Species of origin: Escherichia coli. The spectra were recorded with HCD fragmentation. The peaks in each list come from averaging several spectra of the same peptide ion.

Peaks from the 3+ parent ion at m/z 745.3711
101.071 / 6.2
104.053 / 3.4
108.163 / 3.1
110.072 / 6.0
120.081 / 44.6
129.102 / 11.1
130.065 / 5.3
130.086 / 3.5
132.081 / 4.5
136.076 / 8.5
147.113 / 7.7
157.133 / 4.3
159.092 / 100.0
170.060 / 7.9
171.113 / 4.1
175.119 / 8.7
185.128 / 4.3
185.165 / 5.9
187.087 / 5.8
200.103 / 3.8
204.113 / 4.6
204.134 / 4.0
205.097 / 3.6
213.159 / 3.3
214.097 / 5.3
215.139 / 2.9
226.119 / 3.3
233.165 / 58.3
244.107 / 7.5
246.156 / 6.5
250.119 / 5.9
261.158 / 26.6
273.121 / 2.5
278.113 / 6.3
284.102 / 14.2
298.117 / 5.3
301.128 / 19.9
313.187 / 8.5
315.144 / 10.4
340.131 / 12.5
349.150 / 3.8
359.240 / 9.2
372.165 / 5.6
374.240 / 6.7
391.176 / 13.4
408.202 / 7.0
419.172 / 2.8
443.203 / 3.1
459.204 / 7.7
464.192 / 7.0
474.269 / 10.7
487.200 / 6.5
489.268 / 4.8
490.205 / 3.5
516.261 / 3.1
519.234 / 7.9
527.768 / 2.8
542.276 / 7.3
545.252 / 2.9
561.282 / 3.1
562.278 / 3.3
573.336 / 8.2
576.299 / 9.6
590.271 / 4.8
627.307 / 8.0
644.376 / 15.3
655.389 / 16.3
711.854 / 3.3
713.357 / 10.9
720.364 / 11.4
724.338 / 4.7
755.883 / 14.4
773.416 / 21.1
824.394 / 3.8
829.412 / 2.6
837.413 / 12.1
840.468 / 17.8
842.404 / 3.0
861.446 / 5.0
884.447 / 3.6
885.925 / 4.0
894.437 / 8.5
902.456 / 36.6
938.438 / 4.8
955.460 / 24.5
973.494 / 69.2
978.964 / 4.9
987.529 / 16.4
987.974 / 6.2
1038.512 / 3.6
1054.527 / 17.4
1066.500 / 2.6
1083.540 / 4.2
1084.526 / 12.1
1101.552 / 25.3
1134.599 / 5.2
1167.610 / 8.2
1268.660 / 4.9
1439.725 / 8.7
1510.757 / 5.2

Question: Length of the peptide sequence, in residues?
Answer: 19 residues.

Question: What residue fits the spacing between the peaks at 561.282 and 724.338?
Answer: Observed difference: 163.056. Matching residue: tyrosine (Y). Residue mass: 163.063.

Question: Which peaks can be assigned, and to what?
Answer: y1 = 147.113, y3 = 374.240, y4 = 489.268, y5 = 576.299, y6 = 713.357, y8 = 955.460, y9 = 1054.527, y9++ = 527.768, y10 = 1167.610, y11 = 1268.660, y13 = 1439.725, y13++ = 720.364, y14 = 1510.757, y14++ = 755.883, y15++ = 837.413, y16++ = 894.437, b2 = 261.158, b4 = 561.282, b5 = 724.338, y1-H2O = 129.102, y1-NH3 = 130.086, y7-NH3 = 824.394, y8-NH3 = 938.438, y13-NH3++ = 711.854, y16-NH3++ = 885.925, b17-NH3++ = 978.964, a2 = 233.165, internal LV-CO = 185.165, internal LV = 213.159, internal TL = 215.139, internal NY-CO = 250.119, internal GNT = 273.121, internal NY = 278.113, internal WN = 301.128, internal NYA = 349.150, internal WNY = 464.192, immonium Q = 101.071, immonium H = 110.072, immonium F = 120.081, immonium Y = 136.076, immonium W = 159.092

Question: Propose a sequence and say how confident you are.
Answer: FIWNYAGNTLVNQHSDINK
Match probability: 0.99

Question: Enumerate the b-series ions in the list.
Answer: b2, b4 and b5.

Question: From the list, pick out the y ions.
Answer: y1, y3, y4, y5, y6, y8, y9, y10, y11, y13, y14, y15 and y16.

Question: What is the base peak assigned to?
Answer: Ion immonium W is the peak at m/z 159.092: the immonium ion of tryptophan.

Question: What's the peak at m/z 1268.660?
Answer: m/z 1268.660 represents y11, namely the last 11 residues (TLVNQHSDINK), charge 1+.